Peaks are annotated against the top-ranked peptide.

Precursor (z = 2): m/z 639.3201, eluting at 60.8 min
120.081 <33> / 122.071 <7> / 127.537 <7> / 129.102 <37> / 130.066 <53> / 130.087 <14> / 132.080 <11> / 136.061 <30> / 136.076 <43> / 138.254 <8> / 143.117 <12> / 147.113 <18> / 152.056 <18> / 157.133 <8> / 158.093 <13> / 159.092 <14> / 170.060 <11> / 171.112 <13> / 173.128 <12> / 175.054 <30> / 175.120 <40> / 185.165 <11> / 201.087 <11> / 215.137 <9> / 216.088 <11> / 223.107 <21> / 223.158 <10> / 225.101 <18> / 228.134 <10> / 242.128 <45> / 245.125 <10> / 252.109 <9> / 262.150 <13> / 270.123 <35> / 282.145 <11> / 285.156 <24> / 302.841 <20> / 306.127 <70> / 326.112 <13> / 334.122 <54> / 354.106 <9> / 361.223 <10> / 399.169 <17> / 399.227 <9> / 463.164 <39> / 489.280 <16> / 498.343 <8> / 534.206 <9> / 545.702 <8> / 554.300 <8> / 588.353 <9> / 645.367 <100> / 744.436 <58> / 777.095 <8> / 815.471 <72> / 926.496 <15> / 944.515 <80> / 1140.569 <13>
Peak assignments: y_1 = 175.120 | y_2 = 262.150 | y_3 = 361.223 | y_4 = 489.280 | y_5 = 588.353 | y_6 = 645.367 | y_7 = 744.436 | y_8 = 815.471 | y_9 = 944.515 | b_2 = 334.122 | b_3 = 463.164 | b_4 = 534.206 | y_1-NH3 = 158.093 | y_2-NH3 = 245.125 | y_9-H2O = 926.496 | b_2-CH4SO = 270.123 | b_3-CH4SO = 399.169 | a_2 = 306.127 | internal-AV-CO = 143.117 | internal-AV = 171.112 | internal-EA = 201.087 | internal-VQ = 228.134 | internal-GVQ = 285.156 | immonium W = 159.092
Candidates:
1. M[+15.9949]WEAVGVQVSR, 99%
Elemental formula: C55H88N16O17S | Calculated mass: 1276.6234 Da | Error: +1.8 ppm | Bonds covered: 9 of 10 | Species: Proteus mirabilis | Precursor neutral mass: 1276.626 Da | Residues whose order the peaks leave open: M1-W2

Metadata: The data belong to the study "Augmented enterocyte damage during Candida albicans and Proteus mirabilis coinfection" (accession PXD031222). Species listed for the study: Candida albicans and Proteus mirabilis HI4320. Conditions of this sample: strain: HI4320; medium: KBM cell culture medium; treatment: none (unconditioned medium); time: 5 h. The digestion used trypsin. Acquisition was done on Q Exactive HF.